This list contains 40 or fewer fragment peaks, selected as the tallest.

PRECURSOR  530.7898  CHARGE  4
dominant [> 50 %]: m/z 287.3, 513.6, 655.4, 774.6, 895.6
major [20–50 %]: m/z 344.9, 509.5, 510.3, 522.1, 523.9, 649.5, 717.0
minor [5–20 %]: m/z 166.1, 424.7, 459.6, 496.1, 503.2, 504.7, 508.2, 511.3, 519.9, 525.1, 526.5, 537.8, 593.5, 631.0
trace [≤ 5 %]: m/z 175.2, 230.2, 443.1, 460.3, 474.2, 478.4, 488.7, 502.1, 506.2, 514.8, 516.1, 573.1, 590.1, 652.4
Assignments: 175.2 -> y1 +R, 166.1 -> y2(2+) +R, 460.3 -> y3 +E, 287.3 -> y4(2+) +I, 344.9 -> y5(2+) +D, 537.8 -> y8(2+) +PC(+57.02)E, 593.5 -> y12(3+), 503.2 -> b2 +(+229.16)-LC(+57.02), 590.1 -> b3 +S, 523.9 -> b5(2+) +VK(+229.16), 652.4 -> b7(2+) +PC(+57.02), 717.0 -> b8(2+) +E, 774.6 -> b9(2+) +D, 895.6 -> b11(2+) +IE, 649.5 -> b12(3+) +R, 443.1 -> y3-NH3, 526.5 -> parent-H2O(4+)
Proposed sequence: (+229.16)-LC(+57.02)SVK(+229.16)PC(+57.02)EDIERR
Reliability: firm, 99%
PTMs: a TMT 6/10/11-plex tag on the N-terminus, carbamidomethylation on C2, a TMT 6/10/11-plex tag on K5 and carbamidomethylation on C7
Theoretical neutral mass: 2119.1284 Da
Mass error: +0.8 ppm
Share of listed intensity explained: 51%
Backbone bonds with an ion: 10 of 12
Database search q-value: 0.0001
From protein: Arf-GAP with coiled-coil, ANK repeat and PH domain-containing protein (Acap3, Q6NXL5)
Taxon: Mus musculus
Observed mass: 2119.130 Da

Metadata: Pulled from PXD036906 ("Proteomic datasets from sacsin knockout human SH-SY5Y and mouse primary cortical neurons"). Source species: Mus musculus. Proteolysis was carried out with trypsin. Ion dissociation was performed by CID. MS2 resolution: low (0.5 m/z tolerance).